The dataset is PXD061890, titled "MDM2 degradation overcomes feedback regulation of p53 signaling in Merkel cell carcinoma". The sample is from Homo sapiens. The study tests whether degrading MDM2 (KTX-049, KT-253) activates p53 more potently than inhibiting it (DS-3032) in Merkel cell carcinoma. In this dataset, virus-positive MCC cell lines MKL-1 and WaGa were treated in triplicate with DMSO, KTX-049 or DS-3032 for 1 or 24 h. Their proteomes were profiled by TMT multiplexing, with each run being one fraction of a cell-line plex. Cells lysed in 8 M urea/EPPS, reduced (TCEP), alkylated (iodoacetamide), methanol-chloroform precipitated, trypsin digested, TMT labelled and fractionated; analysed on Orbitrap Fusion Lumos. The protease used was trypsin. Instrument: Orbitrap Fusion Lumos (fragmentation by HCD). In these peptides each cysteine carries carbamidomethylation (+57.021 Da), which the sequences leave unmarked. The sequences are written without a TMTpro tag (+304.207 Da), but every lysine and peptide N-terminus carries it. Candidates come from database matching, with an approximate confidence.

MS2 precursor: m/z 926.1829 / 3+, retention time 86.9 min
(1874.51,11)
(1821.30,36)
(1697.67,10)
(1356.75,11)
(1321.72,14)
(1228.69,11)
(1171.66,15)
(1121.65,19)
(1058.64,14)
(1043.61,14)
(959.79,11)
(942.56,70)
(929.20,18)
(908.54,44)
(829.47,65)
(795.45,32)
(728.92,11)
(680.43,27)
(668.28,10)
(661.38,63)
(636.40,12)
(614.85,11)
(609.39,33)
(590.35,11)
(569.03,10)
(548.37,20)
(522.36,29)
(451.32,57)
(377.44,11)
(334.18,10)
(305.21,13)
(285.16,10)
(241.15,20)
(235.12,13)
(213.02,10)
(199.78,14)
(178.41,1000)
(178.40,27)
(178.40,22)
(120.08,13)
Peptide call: PTSAPAITQGQVAEGGVLDASAK
Confidence in the match: 99%
Mods: only the fixed ones
Theoretical neutral mass: 2775.5264 Da
Source protein: Protein 4.1 (EPB41, P11171)
Neutral mass: 2775.527 Da
Ions assigned:
int(GQV): 285.16
intact tag: 305.21
y1: 451.32
y2: 522.36
b3: 590.35
y3: 609.39
b4: 661.38
y4: 680.43
y5: 795.45
b6: 829.47
y6: 908.54
b7: 942.56
b8: 1043.61
y9: 1121.65
b9: 1171.66
b10: 1228.69
y11: 1321.72
b11: 1356.75